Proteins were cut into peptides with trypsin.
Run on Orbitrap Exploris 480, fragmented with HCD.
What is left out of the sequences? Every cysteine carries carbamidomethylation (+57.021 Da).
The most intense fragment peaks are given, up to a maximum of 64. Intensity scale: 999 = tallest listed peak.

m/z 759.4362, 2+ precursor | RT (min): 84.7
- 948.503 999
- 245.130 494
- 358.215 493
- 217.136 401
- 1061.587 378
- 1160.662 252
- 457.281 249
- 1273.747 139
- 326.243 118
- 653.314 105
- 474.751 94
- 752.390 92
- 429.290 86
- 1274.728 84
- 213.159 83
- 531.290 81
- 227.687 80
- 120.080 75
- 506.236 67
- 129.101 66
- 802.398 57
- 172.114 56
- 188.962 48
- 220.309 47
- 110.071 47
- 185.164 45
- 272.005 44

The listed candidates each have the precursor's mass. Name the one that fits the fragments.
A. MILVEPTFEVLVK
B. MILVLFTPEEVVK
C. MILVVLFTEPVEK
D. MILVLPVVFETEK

(D)
Series b and y, matched ions: 7 for A, 9 for B, 7 for C and 12 for D.

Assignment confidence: firm
Assigned peaks:
mz,ion
120.080,Imm-F
129.101,y1-H2O
185.164,LV-CO internal
213.159,LV internal
217.136,a2
245.130,b2
326.243,ILV internal
358.215,b3
429.290,a4
457.281,b4
474.751,y8++
506.236,y4
531.290,y9++
653.314,y5
752.390,y6
948.503,y8
1061.587,y9
1160.662,y10
1273.747,y11